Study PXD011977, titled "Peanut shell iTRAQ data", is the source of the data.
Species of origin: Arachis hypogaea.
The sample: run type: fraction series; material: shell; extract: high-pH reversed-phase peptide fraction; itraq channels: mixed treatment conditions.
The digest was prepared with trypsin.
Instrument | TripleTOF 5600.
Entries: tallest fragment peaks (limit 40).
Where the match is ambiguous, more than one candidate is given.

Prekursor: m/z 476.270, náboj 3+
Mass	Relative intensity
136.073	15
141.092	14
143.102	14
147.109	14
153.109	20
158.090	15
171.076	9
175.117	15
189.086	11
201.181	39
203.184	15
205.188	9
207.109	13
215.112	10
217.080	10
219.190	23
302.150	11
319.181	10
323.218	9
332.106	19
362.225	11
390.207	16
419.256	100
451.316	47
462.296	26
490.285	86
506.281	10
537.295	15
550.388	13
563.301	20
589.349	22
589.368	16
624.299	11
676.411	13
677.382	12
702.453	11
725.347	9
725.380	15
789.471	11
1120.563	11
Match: (+304.21)-NAVLTSFASGR
Confidence in the match: high, 99%
Not ruled out: none found
Modified residues: an iTRAQ 8-plex tag on the N-terminus; Share of listed intensity explained: 45%; Observed mass: 1425.788 Da; Order not shown by the fragments: S6-F7, A8-G10
Fragment annotation:
y1 +R 175.117
y4 +ASG 390.207
y6 +SF 624.299
y7 +T 725.347
b1 +(+304.21)-N 419.256
b2 +A 490.285
b3 +V 589.368
b4 +L 702.453
y1-NH3 158.090
y2-NH3 215.112
y3-NH3 302.150
a2 462.296
internal TS-H2O 171.076
internal TS 189.086